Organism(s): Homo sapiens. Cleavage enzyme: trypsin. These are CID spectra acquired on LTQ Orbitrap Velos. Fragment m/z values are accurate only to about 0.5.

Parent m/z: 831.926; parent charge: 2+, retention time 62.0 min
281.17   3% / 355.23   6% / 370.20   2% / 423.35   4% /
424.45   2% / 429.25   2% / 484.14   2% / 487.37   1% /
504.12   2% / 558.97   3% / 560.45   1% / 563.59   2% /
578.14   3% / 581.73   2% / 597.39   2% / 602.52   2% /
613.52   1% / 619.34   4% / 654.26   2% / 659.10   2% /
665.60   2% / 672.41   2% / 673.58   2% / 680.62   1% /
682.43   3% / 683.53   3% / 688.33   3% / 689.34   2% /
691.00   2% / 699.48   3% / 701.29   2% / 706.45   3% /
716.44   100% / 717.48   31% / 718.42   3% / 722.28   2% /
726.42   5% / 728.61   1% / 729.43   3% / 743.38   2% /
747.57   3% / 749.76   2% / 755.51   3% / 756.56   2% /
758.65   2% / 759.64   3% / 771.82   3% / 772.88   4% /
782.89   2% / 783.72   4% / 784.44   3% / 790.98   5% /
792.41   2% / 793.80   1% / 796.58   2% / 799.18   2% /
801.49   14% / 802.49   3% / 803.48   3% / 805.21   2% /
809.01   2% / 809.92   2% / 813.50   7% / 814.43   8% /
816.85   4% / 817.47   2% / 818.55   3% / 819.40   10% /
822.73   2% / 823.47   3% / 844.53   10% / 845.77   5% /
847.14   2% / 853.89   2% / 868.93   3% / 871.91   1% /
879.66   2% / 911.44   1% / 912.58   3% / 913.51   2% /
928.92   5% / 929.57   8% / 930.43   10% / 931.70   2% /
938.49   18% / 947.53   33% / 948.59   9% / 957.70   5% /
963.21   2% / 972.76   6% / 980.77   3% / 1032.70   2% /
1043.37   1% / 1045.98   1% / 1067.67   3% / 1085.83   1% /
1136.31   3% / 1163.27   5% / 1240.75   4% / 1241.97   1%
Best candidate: SLDDFQLQPPVTFR - probable
Modifications: none
Calculated monoisotopic mass: 1661.8413 Da
Explained intensity: 53%
Bonds covered: 5 of 13
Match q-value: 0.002
From protein: Nucleoplasmin-3 (NPM3, O75607)
Residues: 110-123
Order not shown by the fragments: S1-Q6, P10-V11, T12-R14
Ions assigned:
423.35,y3
424.45,y3 13C
619.34,y5
688.33,b6-18
699.48,y6-17
706.45,b6
716.44,y6
717.48,y6 13C
801.49,b7-18
819.40,b7
844.53,y7
929.57,b8-18
930.43,b8-17
947.53,b8
948.59,b8 13C
957.70,y8
1067.67,y9-18
1240.75,b11